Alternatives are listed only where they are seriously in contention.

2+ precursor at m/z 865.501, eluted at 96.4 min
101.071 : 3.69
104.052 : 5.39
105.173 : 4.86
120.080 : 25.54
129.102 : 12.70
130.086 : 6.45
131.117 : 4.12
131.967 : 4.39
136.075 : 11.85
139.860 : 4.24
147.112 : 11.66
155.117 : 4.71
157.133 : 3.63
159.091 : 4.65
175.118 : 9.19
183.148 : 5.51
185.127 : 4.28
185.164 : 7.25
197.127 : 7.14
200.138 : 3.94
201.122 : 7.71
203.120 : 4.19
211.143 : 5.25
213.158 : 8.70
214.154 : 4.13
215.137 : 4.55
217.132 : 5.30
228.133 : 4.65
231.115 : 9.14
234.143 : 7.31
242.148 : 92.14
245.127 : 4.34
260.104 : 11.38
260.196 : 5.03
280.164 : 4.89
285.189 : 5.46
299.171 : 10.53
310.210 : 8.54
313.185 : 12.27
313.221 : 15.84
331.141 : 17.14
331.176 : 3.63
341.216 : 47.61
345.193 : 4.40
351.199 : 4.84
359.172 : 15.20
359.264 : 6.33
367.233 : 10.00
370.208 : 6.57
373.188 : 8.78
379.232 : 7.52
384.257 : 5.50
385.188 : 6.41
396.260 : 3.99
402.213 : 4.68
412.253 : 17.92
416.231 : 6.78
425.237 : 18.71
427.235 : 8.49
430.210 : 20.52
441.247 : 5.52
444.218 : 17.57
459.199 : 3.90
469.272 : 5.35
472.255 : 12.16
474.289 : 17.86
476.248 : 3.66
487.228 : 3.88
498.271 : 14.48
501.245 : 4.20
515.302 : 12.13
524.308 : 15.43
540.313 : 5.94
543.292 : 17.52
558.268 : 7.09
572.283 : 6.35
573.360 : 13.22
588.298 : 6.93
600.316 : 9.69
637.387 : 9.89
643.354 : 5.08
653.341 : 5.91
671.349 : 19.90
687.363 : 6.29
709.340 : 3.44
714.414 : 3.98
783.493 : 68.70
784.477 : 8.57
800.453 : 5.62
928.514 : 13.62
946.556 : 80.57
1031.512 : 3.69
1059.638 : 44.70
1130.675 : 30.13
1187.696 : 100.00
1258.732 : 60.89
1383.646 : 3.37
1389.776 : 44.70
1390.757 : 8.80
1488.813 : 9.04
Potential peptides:
* GAIVMAGAIYPIVDVLK [99%]
Chemical formula: C81H136N18O21S
Theoretical neutral mass: 1728.9848 Da
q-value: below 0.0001
Stretches of unproven order: G1-I3, P11-I12
Peak annotations:
- 147.11: y1
- 260.20: y2
- 359.26: y3
- 474.29: y4
- 573.36: y5
- 783.49: y7
- 946.56: y8
- 1059.64: y9
- 1130.68: y10
- 1187.70: y11
- 1258.73: y12
- 1389.78: y13
- 242.15: b3
- 341.22: b4
- 472.26: b5
- 543.29: b6
- 600.32: b7
- 671.35: b8
- 129.10: y1-H2O
- 130.09: y1-NH3
- 653.34: b8-H2O
- 101.07: a2
- 214.15: a3
- 313.22: a4
- 515.30: a6
- 643.35: a8
- 157.13: int(AI-CO)
- 183.15: int(PI-CO)
- 185.13: int(AI)
- 185.16: int(IV-CO)
- 203.12: int(VM-CO)
- 211.14: int(PI)
- 213.16: int(IV)
- 231.12: int(VM)
- 260.10: int(MAG)
- 310.21: int(PIV)
- 313.19: int(AGAI)
- 331.14: int(MAGA)
- 359.17: int(VMAG)
- 425.24: int(PIVD)
- 524.31: int(PIVDV)
- 637.39: int(PIVDVL)
- 104.05: Imm-M
- 136.08: Imm-Y

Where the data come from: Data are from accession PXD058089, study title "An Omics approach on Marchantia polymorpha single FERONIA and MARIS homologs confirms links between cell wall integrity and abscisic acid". Material from Marchantia polymorpha was analysed. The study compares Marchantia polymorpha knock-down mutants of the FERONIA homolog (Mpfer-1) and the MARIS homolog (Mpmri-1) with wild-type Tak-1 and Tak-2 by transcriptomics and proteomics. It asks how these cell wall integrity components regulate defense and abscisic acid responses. Recorded for this sample: run type: fraction series; material: thallus with rhizoids; pooled conditions: Tak-1, Tak-2, Mpfer-1, Mpmri-1; extract: strong cation exchange fractionation; fraction: SCX fraction 8. Enzyme used for proteolysis: trypsin. Tandem mass spectra were obtained on Q Exactive Plus by means of HCD fragmentation.